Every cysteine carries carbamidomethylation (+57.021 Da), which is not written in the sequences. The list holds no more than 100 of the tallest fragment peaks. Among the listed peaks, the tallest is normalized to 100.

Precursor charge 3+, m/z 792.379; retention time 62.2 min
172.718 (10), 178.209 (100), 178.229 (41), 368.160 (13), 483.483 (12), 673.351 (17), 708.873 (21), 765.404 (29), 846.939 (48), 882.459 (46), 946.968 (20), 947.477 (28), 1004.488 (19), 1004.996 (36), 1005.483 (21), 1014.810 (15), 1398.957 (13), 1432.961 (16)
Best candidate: [Gln->pyro-Glu]-QQQDEAYLASLRADQEK[GG]ER
Confidence: 0.90
PTMs: cyclisation to pyroglutamate on the N-terminus and a diglycine remnant of ubiquitin on K17
Bond coverage: 7 of 18
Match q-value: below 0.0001
Protein: FAS-associated factor 2 (FAF2, Q96CS3)
Location: 291-309
Species: Homo sapiens
Precursor neutral mass: 2374.115 Da
Ion assignments:
m/z 368.16: b3
m/z 673.35: y10^2
m/z 708.87: y11^2
m/z 765.40: y12^2
m/z 846.94: y13^2
m/z 882.46: y14^2
m/z 946.97: y15^2
m/z 947.48: y15^2+i
m/z 1004.49: y16^2
m/z 1005.00: y16^2+i

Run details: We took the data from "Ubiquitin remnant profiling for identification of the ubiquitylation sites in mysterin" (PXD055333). The analysed material came from Homo sapiens. Conditions of this sample: strain: HEK293T; material: cells; genotype: mysterin ATPase mutant (K2426A/K2775A) overexpression; extract: K-ε-GG ubiquitin remnant peptide enrichment. Proteolytic enzyme: trypsin. Fragmentation was carried out by HCD, with Orbitrap Fusion Lumos as the instrument.